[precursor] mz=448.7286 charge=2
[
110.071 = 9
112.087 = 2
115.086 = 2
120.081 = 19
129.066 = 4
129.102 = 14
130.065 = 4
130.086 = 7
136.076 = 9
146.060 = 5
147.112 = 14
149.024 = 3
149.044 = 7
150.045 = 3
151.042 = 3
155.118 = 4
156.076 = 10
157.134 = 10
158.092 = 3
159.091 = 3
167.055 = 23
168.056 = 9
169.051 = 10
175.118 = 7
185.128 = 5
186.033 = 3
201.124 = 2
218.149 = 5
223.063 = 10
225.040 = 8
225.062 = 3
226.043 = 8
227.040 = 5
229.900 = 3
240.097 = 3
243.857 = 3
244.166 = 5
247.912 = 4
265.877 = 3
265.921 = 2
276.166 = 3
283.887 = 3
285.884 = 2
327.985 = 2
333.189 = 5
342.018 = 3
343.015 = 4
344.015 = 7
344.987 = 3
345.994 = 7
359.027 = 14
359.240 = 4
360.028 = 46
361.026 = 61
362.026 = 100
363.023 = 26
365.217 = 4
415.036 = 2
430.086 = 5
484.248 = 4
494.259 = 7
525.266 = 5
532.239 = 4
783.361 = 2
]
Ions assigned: [(120.081, "imm(F)"), (129.102, "y(1)-H2O"), (130.086, "y(1)-NH3"), (147.112, "y(1)"), (157.134, "a(2)"), (159.091, "imm(W)"), (185.128, "b(2)"), (201.124, "y(2)-NH3"), (218.149, "y(2)"), (365.217, "y(3)"), (494.259, "y(4)"), (532.239, "b(4)"), (783.361, "y(6)")]
First choice: LAW[+31.9898]EFAK (confidence 40%); else another sequence or form (confidence 60%)

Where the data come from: Peptides were generated by digestion with trypsin. Fragmentation: HCD; instrument: Q Exactive.